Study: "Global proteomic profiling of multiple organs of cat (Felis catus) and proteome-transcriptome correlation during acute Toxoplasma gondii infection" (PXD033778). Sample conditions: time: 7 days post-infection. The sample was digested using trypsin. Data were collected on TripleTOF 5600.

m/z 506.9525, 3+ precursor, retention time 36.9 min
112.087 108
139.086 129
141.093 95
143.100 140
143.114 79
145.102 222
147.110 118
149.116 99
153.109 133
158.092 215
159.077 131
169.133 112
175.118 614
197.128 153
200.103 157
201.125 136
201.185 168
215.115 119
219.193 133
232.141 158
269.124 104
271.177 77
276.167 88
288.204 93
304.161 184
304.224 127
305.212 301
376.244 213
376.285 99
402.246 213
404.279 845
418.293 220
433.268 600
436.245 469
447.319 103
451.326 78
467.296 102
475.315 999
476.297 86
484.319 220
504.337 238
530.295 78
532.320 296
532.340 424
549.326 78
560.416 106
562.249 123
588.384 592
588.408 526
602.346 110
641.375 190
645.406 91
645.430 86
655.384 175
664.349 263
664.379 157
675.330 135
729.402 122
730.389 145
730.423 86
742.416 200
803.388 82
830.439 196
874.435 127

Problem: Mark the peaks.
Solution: 112.09 -> immonium R-NH3, 158.09 -> y1-NH3, 175.12 -> y1, 304.16 -> y2, 305.21 -> whole tag, 376.24 -> b1, 433.27 -> b2, 504.34 -> a3, 532.34 -> b3, 562.25 -> y4, 645.43 -> b4, 675.33 -> y5, 803.39 -> y6, 874.44 -> y7

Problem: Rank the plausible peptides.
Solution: (itraq8)-AGVLAQLEEER
Conf.: 90%

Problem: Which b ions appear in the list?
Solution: b1, b2, b3 and b4.